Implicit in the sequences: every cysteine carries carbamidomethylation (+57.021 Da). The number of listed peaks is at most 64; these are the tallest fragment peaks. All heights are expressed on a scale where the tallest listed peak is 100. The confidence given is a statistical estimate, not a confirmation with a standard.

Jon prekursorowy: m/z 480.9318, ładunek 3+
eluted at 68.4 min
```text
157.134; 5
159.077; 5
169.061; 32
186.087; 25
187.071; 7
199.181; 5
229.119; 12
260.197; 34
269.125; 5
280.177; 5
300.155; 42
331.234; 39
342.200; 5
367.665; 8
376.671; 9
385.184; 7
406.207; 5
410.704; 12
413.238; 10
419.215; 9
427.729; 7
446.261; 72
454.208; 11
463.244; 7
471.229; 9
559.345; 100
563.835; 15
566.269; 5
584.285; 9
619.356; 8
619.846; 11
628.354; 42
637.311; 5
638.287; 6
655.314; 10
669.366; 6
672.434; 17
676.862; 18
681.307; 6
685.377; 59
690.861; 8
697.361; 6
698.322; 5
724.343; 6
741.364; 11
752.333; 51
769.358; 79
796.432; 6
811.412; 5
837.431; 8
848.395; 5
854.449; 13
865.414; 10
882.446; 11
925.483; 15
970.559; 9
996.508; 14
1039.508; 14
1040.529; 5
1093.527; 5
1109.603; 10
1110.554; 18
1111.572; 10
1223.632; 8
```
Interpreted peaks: 159.08 = int. DA-28 | 169.06 = b2-17 | 186.09 = b2 | 187.07 = int. DA | 229.12 = int. LD | 260.20 = y2 | 280.18 = y5^2 | 300.16 = int. LDA | 331.23 = y3 | 342.20 = int. ILD | 376.67 = b7-17^2 | 385.18 = b7^2 | 413.24 = int. ILDA | 446.26 = y4 | 454.21 = b4-17 | 471.23 = b4 | 559.35 = y5 | 563.84 = y10^2 | 619.85 = y11-17^2 | 628.35 = y11^2 | 637.31 = b6-18 | 638.29 = b6-17 | 655.31 = b6 | 672.43 = y6 | 676.86 = y12-17^2 | 685.38 = y12^2 | 741.36 = a7 | 752.33 = b7-17 | 769.36 = b7 | 854.45 = a8 | 865.41 = b8-17 | 882.45 = b8 | 970.56 = y9 | 1093.53 = b10-17 | 1110.55 = b10
First choice: ANERPSNILDALK
Confidence in the match: 99%
Next best: n/a
Chemical formula: C61H105N19O21; Monoisotopic mass: 1439.7732 Da; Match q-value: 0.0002; Measured neutral mass: 1439.774 Da; Order not shown by the fragments: P5-S6, L12-K13

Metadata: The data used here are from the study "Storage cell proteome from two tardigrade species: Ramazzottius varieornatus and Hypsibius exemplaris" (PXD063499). The study's record names Ramazzottius varieornatus and Hypsibius exemplaris. Two tardigrade species with different desiccation tolerance were compared by proteomics of their isolated storage cells, aiming to identify protein differences that could explain the tolerance disparity. Storage cells were isolated from starved adult animals of each species. Experimental condition: material: storage cells; treatment: starved 48 h. Cleavage enzyme: trypsin. Precursors were fragmented using HCD; instrument: Orbitrap Exploris 480.